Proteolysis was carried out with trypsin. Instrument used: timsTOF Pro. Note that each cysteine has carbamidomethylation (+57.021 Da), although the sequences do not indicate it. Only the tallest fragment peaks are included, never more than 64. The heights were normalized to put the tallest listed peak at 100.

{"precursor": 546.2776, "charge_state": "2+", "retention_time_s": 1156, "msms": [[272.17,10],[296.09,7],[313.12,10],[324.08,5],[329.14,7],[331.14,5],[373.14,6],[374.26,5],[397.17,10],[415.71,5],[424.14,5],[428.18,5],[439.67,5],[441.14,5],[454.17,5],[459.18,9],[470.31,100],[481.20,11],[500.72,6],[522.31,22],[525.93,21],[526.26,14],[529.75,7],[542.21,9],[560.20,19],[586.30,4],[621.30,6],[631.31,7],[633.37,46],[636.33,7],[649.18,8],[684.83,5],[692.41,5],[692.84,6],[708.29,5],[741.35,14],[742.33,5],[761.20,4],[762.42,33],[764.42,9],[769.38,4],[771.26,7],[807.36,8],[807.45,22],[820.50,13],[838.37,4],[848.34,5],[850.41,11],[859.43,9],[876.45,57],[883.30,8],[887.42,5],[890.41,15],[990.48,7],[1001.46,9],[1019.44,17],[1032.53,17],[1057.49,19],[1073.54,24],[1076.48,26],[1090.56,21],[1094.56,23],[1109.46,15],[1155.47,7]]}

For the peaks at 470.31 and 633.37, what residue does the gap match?
For a gap of 163.06, the match is tyrosine (Y), with residue mass 163.06.

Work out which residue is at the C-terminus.
R, that is, arginine.

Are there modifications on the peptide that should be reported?
Modifications to report: none.

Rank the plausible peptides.
TNNEYPVVR
Confidence in the match: 99%

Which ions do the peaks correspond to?
470.31 [y4] | 876.45 [y7] | 633.37 [y5] | 762.42 [y6] | 859.43 [y7-NH3] | 459.18 [b4]

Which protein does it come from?
Pyrroline-5-carboxylate reductase (proC, A0A1M5R6N8), residues 103 to 111.

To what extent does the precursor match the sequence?
Computed m/z 546.2776, giving -0.1 ppm error.

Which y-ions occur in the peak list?
y4, y5, y6 and y7.

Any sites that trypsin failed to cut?
No site was missed.